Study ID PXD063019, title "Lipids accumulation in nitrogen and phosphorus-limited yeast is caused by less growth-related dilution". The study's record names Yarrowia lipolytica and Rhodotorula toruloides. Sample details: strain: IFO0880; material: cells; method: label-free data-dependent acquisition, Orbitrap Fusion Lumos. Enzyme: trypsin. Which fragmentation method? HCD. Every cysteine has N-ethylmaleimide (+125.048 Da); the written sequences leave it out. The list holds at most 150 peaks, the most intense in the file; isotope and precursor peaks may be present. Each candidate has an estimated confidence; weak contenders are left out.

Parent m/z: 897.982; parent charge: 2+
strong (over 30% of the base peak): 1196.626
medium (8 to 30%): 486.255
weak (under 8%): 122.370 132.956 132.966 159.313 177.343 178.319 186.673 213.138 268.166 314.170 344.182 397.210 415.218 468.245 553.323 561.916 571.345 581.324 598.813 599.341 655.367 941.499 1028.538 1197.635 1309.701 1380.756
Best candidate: ATLEAIPASPISSPTPSR, good, 90%
Modifications: none
Chemical formula: C78H131N21O27
Theoretical neutral mass: 1793.9523 Da
Cleavages seen: 5 of 17
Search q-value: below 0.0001
Neutral mass: 1793.949 Da
Termini: one end was not made by the enzyme
Stretches of unproven order: A1-E4, P7-A8, P10-R18
Fragment assignments:
  268.166 b3-H2O
  314.170 int. LEA
  344.182 int. TLE
  397.210 b4-H2O
  415.218 b4
  468.245 b5-H2O
  486.255 b5
  571.345 a6
  581.324 b6-H2O
  598.813 y12^2+
  599.341 b6
  655.367 y13^2+
  941.499 y9
  1028.538 y10
  1196.626 y12
  1197.635 y12 isotope
  1309.701 y13
  1380.756 y14